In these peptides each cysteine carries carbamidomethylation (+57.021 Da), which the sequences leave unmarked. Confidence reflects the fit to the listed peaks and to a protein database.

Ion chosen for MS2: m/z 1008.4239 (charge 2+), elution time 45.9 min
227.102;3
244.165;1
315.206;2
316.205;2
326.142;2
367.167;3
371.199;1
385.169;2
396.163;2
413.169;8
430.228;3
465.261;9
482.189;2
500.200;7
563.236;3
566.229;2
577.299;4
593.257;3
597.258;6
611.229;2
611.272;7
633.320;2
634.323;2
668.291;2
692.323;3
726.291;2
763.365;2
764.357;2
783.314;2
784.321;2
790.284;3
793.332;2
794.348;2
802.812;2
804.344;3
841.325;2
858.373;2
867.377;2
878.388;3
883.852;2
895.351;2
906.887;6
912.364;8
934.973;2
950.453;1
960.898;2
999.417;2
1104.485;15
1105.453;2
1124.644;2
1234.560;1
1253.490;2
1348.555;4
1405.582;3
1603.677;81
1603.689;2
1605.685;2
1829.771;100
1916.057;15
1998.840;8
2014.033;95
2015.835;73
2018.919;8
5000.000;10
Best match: DAPEPTGDEPEDADFDAPK
Certainty: 0.99
Precursor error: +2.6 ppm
Explained intensity: 62%
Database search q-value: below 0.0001
Assigned peaks:
m/z 227.10: internal PE
m/z 244.17: y2
m/z 315.21: y3
m/z 385.17: a4
m/z 413.17: b4
m/z 430.23: y4
m/z 500.20: internal PTGDE
m/z 577.30: y5
m/z 593.26: b6-H2O
m/z 611.27: b6
m/z 668.29: b7
m/z 692.32: y6
m/z 763.37: y7
m/z 783.31: b8
m/z 793.33: y15-H2O++
m/z 878.39: y8
m/z 906.89: y17-NH3++
m/z 912.36: b9
m/z 999.42: parent-H2O++
m/z 1104.49: y10
m/z 1253.49: b12
m/z 1348.56: y12
m/z 1405.58: y13
m/z 1603.68: y15
m/z 1829.77: y17
m/z 2015.84: parent

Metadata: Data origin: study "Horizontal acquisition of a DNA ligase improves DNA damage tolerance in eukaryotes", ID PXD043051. Source organism: Adineta vaga. Sample details: material: whole animal soluble protein extract. Proteins were proteolysed with trypsin. The instrument in this experiment was timsTOF Pro.